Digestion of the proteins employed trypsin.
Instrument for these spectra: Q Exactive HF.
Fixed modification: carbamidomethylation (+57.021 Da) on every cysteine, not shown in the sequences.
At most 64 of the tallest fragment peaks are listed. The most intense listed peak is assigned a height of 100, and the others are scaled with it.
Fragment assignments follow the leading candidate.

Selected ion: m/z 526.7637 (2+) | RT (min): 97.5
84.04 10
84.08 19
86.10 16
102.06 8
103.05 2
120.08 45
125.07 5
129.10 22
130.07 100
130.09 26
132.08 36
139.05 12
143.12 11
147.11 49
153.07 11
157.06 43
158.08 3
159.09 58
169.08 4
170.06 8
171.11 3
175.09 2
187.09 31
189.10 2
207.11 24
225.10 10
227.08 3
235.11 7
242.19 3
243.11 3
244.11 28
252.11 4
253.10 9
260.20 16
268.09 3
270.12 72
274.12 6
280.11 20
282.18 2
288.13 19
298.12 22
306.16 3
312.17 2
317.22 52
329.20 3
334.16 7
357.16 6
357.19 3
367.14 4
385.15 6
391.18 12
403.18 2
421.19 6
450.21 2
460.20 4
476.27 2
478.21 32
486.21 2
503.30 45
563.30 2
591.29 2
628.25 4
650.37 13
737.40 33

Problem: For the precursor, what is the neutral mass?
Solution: From (m/z − 1.00728) × 2 we get 1051.513 Da.

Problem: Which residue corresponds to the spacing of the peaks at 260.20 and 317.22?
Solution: The separation is 57.02, consistent with glycine (G) at residue mass 57.02.

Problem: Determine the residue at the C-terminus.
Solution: K = lysine.

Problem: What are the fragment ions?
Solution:
mz,ion
147.11,y1 +K
260.20,y2 +I
317.22,y3 +G
503.30,y4 +W
650.37,y5 +F
737.40,y6 +S
129.10,y1-H2O
130.09,y1-NH3
242.19,y2-H2O
298.12,b2-H2O
385.15,b3-H2O
102.06,a1
288.13,a2
357.19,WGI internal
391.18,FWG internal
403.18,WSF-H2O internal
421.19,WSF internal
478.21,SFWG internal
84.04,imm. E-H2O
84.08,imm. K-NH3
86.10,imm. L/I
120.08,imm. F
159.09,imm. W

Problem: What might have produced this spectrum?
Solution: {"EWSFWGIK": "almost certain, 99%"}